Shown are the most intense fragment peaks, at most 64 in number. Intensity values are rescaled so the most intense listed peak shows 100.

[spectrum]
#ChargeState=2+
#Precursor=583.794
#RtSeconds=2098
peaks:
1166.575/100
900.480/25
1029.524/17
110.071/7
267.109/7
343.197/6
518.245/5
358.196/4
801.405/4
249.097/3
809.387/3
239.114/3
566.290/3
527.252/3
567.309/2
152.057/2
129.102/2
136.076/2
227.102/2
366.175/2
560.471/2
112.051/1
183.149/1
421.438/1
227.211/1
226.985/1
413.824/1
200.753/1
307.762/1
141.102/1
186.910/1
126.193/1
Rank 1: HEVGRTEPEL
P(correct): 0.99
Alternatives: nothing close
Mods: none; Chemical formula: C49H79N15O18; Matched intensity: 83%; Cleavages seen: 5 of 9; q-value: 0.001; Protein: Heme oxygenase 1 (HMOX1, P09601); Position in protein: 119-128; Observed mass: 1165.573 Da; Residues whose order the peaks leave open: G4-E7, P8-E9
Interpreted peaks: immonium H (110.071), a2 (239.114), b2-H2O (249.097), b2 (267.109), y3 (358.196), b3 (366.175), b9++ (518.245), y7 (801.405), b7 (809.387), y8 (900.480), y9 (1029.524), prec (1166.575)

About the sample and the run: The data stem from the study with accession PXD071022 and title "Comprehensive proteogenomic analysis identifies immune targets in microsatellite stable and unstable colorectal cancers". Derived from Homo sapiens. Conditions of this sample: material: primary tumor tissue (colon); clinical group: colorectal adenocarcinoma; extract: HLA class I peptides (W6/32 immunoprecipitation). Digestion protocol: none (no protease). Analysis was carried out on Orbitrap Ascend.